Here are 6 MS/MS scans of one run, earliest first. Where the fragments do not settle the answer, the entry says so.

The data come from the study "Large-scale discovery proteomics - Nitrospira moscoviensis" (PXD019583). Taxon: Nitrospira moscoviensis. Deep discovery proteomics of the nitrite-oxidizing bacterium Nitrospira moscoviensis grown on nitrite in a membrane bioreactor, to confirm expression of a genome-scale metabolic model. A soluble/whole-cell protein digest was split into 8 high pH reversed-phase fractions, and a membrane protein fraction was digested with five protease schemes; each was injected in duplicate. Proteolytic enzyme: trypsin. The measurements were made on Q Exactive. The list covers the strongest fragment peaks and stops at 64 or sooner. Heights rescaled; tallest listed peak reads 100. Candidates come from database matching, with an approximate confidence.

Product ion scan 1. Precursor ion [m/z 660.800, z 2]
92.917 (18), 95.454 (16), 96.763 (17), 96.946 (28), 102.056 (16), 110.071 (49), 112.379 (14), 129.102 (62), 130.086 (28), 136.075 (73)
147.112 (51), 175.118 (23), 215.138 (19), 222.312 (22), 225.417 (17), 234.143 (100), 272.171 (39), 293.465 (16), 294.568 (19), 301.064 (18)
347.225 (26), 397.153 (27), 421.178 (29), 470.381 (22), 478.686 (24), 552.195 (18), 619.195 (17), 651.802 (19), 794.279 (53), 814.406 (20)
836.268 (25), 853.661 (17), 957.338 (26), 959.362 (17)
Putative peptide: none found

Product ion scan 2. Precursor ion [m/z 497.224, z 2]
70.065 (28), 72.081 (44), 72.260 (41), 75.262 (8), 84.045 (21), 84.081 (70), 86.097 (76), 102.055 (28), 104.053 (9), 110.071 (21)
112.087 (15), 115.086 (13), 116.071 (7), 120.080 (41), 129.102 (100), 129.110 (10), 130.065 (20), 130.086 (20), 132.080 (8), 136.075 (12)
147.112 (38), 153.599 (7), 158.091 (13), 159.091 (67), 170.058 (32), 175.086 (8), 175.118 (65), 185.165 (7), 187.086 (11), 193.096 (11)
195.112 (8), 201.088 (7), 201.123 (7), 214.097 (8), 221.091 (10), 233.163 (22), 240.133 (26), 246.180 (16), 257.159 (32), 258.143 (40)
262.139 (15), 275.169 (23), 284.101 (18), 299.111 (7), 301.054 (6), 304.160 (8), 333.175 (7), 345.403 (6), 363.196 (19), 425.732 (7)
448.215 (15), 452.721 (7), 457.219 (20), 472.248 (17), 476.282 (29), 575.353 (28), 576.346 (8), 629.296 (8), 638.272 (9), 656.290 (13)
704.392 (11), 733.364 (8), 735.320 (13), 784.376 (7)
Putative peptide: no confident match

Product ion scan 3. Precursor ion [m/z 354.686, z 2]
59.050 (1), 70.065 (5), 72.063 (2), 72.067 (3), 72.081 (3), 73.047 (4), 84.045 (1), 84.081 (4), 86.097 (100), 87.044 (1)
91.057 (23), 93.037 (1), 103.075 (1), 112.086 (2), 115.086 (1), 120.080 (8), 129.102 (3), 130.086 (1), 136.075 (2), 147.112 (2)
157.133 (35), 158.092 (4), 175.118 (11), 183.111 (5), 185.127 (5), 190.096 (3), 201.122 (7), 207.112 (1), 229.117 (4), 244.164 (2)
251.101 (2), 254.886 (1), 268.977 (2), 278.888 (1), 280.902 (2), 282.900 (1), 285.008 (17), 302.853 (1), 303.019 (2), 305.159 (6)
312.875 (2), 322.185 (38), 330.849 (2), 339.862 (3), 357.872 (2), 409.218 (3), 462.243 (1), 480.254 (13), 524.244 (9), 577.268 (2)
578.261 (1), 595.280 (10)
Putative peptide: unassigned

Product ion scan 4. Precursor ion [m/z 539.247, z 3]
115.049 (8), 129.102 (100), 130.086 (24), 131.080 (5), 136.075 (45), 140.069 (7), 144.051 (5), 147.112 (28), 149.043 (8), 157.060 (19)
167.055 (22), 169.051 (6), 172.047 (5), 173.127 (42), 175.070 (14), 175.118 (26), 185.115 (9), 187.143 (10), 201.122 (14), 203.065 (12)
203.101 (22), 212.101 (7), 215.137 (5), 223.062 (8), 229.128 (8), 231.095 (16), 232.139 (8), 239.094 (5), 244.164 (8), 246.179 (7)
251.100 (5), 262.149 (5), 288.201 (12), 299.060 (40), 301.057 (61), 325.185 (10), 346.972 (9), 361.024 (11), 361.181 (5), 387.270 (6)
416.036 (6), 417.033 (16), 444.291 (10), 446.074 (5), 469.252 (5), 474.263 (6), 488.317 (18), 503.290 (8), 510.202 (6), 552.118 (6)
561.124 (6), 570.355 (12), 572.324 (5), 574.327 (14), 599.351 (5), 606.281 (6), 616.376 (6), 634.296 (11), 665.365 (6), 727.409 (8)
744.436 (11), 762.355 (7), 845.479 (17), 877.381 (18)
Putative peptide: no reliable match

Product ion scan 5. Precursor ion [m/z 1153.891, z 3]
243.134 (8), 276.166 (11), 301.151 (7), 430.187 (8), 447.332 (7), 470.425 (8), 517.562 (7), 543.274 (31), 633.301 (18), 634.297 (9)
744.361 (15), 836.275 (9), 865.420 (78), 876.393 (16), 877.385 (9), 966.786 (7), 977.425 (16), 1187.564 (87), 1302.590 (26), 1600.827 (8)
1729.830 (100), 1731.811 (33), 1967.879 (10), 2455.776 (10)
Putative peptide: unknown

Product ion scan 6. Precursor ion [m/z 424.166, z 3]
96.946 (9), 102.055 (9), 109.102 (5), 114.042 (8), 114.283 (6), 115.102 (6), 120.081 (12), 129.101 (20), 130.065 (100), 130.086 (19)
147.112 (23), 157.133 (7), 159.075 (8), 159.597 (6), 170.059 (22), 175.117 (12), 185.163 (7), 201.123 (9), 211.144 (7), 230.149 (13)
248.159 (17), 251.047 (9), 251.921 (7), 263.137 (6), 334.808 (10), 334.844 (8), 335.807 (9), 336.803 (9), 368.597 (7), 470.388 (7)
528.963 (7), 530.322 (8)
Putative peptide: no reliable match